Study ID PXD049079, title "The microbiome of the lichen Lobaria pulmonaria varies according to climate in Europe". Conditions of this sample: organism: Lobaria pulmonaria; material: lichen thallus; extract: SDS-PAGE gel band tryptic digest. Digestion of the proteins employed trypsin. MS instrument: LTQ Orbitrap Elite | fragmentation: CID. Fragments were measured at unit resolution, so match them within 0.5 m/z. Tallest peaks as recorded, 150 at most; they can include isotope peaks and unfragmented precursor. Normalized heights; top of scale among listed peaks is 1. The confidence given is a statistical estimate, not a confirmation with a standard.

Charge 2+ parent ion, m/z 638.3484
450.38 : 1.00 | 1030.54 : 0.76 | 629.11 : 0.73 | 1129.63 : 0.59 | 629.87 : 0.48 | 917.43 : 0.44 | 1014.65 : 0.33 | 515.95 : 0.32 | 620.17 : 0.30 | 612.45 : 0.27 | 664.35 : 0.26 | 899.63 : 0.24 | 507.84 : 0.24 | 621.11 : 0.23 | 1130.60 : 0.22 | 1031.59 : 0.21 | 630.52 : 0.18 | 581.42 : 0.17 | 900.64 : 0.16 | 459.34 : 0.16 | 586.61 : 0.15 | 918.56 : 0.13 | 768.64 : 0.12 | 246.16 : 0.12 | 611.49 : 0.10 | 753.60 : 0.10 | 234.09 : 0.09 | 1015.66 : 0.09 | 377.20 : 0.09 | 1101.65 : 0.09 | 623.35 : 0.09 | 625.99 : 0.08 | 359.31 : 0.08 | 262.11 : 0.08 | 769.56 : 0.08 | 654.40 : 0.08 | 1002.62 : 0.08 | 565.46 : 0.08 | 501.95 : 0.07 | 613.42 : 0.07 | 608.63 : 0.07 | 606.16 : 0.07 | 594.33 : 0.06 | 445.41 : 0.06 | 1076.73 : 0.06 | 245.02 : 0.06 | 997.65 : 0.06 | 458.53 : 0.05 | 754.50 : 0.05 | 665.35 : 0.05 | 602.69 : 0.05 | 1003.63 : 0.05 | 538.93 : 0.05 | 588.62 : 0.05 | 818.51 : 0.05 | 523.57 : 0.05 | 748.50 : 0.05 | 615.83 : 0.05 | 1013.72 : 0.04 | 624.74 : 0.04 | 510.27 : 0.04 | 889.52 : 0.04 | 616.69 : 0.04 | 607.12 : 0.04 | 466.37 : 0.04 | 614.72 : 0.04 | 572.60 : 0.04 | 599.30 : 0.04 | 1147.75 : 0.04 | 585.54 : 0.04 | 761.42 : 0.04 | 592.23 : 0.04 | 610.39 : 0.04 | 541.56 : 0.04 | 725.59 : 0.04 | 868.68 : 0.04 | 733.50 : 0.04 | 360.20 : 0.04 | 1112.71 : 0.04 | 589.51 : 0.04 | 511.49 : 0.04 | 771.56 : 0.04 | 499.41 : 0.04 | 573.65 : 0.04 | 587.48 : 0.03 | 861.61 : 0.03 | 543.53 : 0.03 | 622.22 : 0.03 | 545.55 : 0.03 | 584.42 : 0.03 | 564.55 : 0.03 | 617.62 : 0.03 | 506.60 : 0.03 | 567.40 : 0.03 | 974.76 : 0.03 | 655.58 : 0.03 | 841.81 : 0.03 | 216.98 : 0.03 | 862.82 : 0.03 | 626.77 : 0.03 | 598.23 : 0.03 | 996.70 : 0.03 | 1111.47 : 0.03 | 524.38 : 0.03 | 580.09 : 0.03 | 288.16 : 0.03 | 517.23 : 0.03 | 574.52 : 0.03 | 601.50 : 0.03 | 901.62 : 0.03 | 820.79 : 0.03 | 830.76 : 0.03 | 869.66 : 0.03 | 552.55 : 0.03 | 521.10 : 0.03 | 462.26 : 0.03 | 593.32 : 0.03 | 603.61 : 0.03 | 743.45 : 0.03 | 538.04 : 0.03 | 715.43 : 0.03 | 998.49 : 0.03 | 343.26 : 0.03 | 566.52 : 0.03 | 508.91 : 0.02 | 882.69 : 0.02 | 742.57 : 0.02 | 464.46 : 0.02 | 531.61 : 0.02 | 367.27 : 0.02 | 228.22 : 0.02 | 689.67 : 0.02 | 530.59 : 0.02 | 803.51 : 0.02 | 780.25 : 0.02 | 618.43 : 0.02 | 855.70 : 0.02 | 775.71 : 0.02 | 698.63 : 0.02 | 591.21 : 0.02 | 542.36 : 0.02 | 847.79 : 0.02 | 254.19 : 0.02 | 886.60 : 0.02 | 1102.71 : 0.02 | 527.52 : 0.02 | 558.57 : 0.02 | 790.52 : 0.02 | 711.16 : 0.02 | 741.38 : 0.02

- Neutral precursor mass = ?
  With 1.00728 as the proton mass, (m/z − 1.00728) × 2 = 1274.682 Da.

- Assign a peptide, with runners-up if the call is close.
  1. NFDMRPGVIVK - 99%

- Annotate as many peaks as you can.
  y2 246.16 | y3 359.31 | y6 612.45 | y7 768.64 | y8 899.63 | y8^2 450.38 | y9 1014.65 | y9^2 507.84 | y10^2 581.42 | b2 262.11 | b3 377.20 | b5 664.35 | b6 761.42 | b8 917.43 | b8^2 459.34 | b9 1030.54 | b9^2 515.95 | b10 1129.63 | y2-H2O 228.22 | a2 234.09 | a10 1101.65 | precursor-H2O^2 629.11 | y6 iso1 613.42 | b5 iso1 665.35 | y8 iso1 900.64 | b8 iso1 918.56 | y9 iso1 1015.66 | b9 iso1 1031.59 | b10 iso1 1130.60

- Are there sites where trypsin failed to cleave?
  None were missed.

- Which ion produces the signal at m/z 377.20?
  Assignment for m/z 377.20: b3, i.e. the first 3 residues (NFD), charge 1+.

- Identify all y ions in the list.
  y2, y3, y6, y7, y8, y9 and y10.